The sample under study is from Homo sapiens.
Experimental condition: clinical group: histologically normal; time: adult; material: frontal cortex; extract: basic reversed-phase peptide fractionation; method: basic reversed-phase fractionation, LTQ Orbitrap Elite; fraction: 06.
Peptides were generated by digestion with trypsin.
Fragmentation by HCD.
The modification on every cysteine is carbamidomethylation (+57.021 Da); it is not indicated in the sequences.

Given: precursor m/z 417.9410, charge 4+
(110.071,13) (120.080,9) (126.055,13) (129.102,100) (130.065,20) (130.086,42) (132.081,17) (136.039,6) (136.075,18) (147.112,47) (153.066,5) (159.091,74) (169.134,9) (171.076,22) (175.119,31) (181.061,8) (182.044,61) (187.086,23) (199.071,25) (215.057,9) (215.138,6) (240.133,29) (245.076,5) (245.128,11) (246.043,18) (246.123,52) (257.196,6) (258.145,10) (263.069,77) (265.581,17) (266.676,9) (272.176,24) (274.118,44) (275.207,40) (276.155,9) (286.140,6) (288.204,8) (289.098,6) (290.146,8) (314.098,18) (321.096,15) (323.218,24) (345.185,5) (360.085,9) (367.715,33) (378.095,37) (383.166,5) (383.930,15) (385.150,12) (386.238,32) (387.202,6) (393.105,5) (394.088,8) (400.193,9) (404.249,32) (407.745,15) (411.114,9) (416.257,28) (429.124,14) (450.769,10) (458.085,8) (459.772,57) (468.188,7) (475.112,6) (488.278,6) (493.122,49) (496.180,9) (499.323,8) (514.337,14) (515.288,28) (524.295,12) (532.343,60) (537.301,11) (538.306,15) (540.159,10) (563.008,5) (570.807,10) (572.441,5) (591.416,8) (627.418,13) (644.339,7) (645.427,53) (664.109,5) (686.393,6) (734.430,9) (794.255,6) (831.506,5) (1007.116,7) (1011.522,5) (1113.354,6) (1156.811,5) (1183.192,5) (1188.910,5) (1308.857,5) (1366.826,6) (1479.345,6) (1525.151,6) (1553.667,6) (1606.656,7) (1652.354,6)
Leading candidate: DM(+15.99)DDEESWIKEKK
Probability: 99%
Modifications: oxidation on M2; Elemental formula: C70H109N17O28S; Theoretical neutral mass: 1667.7349 Da; Error: +0.0 ppm; Matched intensity: 61%; Cleavages seen: 11 of 12; From protein: Spectrin alpha chain, non-erythrocytic 1 (SPTAN1, Q13813); Protein positions: 1772-1784
Peak labels:
y1 147.11
y2 275.21
y3 404.25
y4 532.34
y4++ 266.68
y5 645.43
y5++ 323.22
y6 831.51
y6++ 416.26
y7++ 459.77
y8++ 524.30
b2 263.07
b3 378.10
b4 493.12
y1-H2O 129.10
y1-NH3 130.09
y2-H2O 257.20
y3-H2O 386.24
y4-H2O 514.34
y5-H2O 627.42
y6-NH3++ 407.75
y7-H2O++ 450.77
y8-H2O++ 515.29
b2-CH4SO 199.07
b3-CH4SO 314.10
b3-H2O 360.09
b4-CH4SO 429.12
b4-H2O 475.11
internal KE-H2O 240.13
internal DE 245.08
internal SW-CO 246.12
internal KE 258.15
internal SW 274.12
internal SWI 387.20
internal IKEK 499.32
Imm-W 159.09